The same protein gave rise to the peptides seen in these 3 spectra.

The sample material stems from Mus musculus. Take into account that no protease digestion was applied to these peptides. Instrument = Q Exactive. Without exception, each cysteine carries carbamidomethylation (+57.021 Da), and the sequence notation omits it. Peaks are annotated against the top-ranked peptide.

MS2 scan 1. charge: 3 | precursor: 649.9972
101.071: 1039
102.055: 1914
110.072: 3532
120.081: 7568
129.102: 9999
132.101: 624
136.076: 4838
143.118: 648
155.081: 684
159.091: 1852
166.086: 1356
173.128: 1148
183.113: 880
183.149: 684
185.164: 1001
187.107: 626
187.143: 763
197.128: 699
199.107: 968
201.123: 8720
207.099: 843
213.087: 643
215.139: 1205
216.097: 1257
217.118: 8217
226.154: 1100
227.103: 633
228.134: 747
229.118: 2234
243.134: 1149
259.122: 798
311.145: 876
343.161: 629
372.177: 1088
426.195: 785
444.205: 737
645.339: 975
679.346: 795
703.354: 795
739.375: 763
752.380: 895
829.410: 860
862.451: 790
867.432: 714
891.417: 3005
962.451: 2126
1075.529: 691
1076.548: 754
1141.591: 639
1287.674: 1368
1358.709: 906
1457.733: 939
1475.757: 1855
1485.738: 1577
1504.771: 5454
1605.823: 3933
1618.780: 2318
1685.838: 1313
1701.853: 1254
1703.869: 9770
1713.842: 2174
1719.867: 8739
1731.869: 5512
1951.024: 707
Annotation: 217.118 (y2 +PT), 703.354 (y6), 891.417 (y8 +GM), 962.451 (y9 +A), 1075.529 (y10 +I), 1504.771 (y14), 1605.823 (y15 +T), 1719.867 (y16 +N), 229.118 (b2 +DL), 343.161 (b3 +N), 444.205 (b4 +T), 1618.780 (b15), 1731.869 (b16 +I), 102.055 (y1-18), 199.107 (y2-18), 1701.853 (y16-18), 426.195 (b4-18), 1713.842 (b16-18), 201.123 (a2), 1703.869 (a16), 155.081 (GP internal), 216.097 (NT internal), 226.154 (PK internal), 228.134 (LN internal), 120.081 (imm F)
Assignment: DLNTFGPKIAGMCRGIPT 0.99

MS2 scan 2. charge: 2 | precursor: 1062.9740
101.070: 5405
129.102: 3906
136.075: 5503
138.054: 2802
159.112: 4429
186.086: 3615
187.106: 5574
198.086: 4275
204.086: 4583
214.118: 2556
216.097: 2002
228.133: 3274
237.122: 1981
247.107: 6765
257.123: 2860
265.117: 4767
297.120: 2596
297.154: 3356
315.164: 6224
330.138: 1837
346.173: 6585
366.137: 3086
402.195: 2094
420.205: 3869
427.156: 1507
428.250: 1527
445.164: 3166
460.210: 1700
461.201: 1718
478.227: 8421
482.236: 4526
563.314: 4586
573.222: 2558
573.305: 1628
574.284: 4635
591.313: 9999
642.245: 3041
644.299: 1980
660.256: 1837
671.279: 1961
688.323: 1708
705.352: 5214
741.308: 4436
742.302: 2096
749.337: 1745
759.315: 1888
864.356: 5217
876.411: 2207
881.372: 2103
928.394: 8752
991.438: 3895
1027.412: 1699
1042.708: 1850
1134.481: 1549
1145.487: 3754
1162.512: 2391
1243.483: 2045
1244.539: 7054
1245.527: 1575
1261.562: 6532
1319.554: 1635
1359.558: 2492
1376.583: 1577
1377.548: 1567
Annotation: 420.205 (y4), 749.337 (y8), 864.356 (y9 +D), 1134.481 (y12 +GNV), 265.117 (b2 +YT), 478.227 (b4 +VN), 591.313 (b5 +I), 705.352 (b6 +N), 876.411 (b8 +GN), 991.438 (b9 +D), 1162.512 (b11 +GN), 1261.562 (b12 +V), 1376.583 (b13 +D), 187.106 (y2-18), 402.195 (y4-18), 247.107 (b2-18), 346.173 (b3-18), 460.210 (b4-18), 461.201 (b4-17), 573.305 (b5-18), 574.284 (b5-17), 688.323 (b6-17), 1145.487 (b11-17), 1244.539 (b12-17), 1359.558 (b13-17), 237.122 (a2), 563.314 (a5), 186.086 (GQ internal), 198.086 (QS-18 internal), 214.118 (VN internal), 216.097 (QS internal), 228.133 (NI internal), 257.123 (QQ internal), 297.154 (TVN-18 internal), 315.164 (TVN internal), 330.138 (GSGQ internal), 428.250 (TVNI internal), 101.070 (imm Q), 136.075 (imm Y)
Assignment: YTVNINGNDGNVDGSGQQSVS 0.99

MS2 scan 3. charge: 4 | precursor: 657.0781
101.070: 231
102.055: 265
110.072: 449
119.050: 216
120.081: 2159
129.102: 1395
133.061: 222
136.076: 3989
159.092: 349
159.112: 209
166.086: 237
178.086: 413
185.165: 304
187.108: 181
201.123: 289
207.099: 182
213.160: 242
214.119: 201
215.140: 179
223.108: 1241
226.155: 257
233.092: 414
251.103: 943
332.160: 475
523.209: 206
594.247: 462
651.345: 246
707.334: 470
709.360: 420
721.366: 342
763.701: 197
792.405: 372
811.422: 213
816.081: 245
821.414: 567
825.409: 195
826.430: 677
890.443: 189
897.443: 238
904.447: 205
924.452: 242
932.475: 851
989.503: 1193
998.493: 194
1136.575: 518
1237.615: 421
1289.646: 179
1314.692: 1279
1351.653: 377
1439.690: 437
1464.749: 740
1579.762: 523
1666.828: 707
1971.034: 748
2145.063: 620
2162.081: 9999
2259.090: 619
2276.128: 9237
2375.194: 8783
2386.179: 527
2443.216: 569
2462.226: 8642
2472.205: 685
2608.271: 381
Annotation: 523.209 (y4), 594.247 (y5 +A), 707.334 (y6 +I), 932.475 (y8 +PK), 989.503 (y9 +G), 1136.575 (y10 +F), 1237.615 (y11 +T), 1351.653 (y12 +N), 1464.749 (y13 +L), 1579.762 (y14 +D), 904.447 (y16(2+) +VE), 2162.081 (y19 +PTR), 721.366 (y19(3+)), 2276.128 (y20 +N), 2375.194 (y21 +V), 792.405 (y21(3+)), 2462.226 (y22 +S), 821.414 (y22(3+)), 251.103 (b2 +YS), 2145.063 (y19-17), 2259.090 (y20-17), 233.092 (b2-18), 332.160 (b3-18), 223.108 (a2), 159.112 (SV-28 internal), 187.108 (SV internal), 214.119 (VN internal), 226.155 (PK internal), 102.055 (imm E), 120.081 (imm F), 136.076 (imm Y)
Assignment: YSVNPTRVEDLNTFGPKIAGMCR 0.99

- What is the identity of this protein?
  Gastrokine-1 (Gkn1, Q9CR36).

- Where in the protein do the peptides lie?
  YTVNINGNDGNVDGSGQQSVS (21-41), YSVNPTRVEDLNTFGPKIAGMCR (119-141), DLNTFGPKIAGMCRGIPT (128-145).

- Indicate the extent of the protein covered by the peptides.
  48 of 184 amino acid residues (26%).